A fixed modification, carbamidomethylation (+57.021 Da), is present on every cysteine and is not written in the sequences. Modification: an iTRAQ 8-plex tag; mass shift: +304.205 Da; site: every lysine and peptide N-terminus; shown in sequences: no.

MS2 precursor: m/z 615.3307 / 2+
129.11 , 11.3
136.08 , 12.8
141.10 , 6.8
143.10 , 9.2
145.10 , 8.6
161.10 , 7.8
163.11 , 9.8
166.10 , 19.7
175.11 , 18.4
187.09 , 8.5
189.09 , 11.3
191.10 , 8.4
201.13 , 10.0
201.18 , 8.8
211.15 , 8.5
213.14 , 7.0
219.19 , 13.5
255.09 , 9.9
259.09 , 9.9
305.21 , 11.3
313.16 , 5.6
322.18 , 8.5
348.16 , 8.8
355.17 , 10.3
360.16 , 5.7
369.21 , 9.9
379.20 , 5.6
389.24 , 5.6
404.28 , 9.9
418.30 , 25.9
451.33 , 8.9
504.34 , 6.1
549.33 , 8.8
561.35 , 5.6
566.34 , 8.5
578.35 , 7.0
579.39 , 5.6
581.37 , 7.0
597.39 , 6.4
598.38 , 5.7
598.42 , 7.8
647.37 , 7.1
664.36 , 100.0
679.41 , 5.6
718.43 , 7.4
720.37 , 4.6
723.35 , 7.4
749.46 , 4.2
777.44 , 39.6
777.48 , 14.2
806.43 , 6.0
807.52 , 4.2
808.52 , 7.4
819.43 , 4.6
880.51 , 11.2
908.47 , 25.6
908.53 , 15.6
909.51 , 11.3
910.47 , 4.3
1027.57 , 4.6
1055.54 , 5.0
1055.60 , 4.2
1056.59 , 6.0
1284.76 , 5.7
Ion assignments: 175.11: y2; 322.18: y3; 418.30: b1; 549.33: b2; 664.36: b3; 777.44: b4; 908.47: b5; 1055.54: b6; 360.16: int MDL
Suggested sequence: IMDLMFGV (99%)
Elemental formula: C49[13C]7H92N11[15N]O14S2
Error: -2.8 ppm
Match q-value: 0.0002
Observed mass: 1228.647 Da

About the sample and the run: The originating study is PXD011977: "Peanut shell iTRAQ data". Sampled organism(s): Arachis hypogaea. Conditions of this sample: run type: fraction series; material: shell; extract: high-pH reversed-phase peptide fraction; itraq channels: mixed treatment conditions. Protein digestion was performed with trypsin. The peptides were measured on TripleTOF 5600.